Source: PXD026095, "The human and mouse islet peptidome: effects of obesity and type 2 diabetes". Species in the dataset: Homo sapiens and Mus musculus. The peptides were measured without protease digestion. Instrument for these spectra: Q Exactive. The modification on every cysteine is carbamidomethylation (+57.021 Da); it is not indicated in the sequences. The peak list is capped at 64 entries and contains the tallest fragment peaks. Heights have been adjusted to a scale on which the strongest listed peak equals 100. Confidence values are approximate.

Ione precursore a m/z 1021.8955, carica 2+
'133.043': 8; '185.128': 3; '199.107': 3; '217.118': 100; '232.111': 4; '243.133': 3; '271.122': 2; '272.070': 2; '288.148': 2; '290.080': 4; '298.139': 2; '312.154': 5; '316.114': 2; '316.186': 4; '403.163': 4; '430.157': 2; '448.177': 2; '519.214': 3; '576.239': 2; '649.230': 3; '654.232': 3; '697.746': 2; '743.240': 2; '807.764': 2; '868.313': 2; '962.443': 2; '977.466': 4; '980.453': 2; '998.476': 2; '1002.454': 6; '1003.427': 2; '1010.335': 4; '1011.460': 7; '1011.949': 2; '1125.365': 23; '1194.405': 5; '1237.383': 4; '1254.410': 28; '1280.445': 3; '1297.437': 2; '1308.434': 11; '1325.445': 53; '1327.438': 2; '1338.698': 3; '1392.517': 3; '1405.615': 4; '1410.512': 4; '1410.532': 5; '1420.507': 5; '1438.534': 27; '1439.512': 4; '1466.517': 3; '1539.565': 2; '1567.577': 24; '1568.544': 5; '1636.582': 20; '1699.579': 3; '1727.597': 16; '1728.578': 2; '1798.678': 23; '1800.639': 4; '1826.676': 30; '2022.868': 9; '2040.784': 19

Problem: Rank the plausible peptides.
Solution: MRCAGCCNDEALECVPT
Reliability: 0.99

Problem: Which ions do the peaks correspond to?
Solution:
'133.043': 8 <imm(C(cam))>; '185.128': 3 <int AL>; '199.107': 3 <y2-H2O>; '217.118': 100 <y2>; '232.111': 4 <none>; '243.133': 3 <int LE>; '271.122': 2 <b2-NH3>; '272.070': 2 <int EC-H2O>; '288.148': 2 <b2>; '290.080': 4 <int EC>; '298.139': 2 <none>; '312.154': 5 <none>; '316.114': 2 <int DEA>; '316.186': 4 <y3>; '403.163': 4 <int LEC>; '430.157': 2 <int NDEA>; '448.177': 2 <b3>; '519.214': 3 <b4>; '576.239': 2 <b5>; '649.230': 3 <none>; '654.232': 3 <none>; '697.746': 2 <none>; '743.240': 2 <none>; '807.764': 2 <none>; '868.313': 2 <none>; '962.443': 2 <none>; '977.466': 4 <none>; '980.453': 2 <none>; '998.476': 2 <none>; '1002.454': 6 <none>; '1003.427': 2 <none>; '1010.335': 4 <b8>; '1011.460': 7 <none>; '1011.949': 2 <none>; '1125.365': 23 <b9>; '1194.405': 5 <none>; '1237.383': 4 <b10-NH3>; '1254.410': 28 <b10>; '1280.445': 3 <none>; '1297.437': 2 <none>; '1308.434': 11 <b11-NH3>; '1325.445': 53 <b11>; '1327.438': 2 <none>; '1338.698': 3 <none>; '1392.517': 3 <none>; '1405.615': 4 <none>; '1410.512': 4 <none>; '1410.532': 5 <a12>; '1420.507': 5 <b12-H2O>; '1438.534': 27 <b12>; '1439.512': 4 <none>; '1466.517': 3 <none>; '1539.565': 2 <none>; '1567.577': 24 <b13>; '1568.544': 5 <none>; '1636.582': 20 <none>; '1699.579': 3 <none>; '1727.597': 16 <b14>; '1728.578': 2 <none>; '1798.678': 23 <a15>; '1800.639': 4 <none>; '1826.676': 30 <b15>; '2022.868': 9 <none>; '2040.784': 19 <none>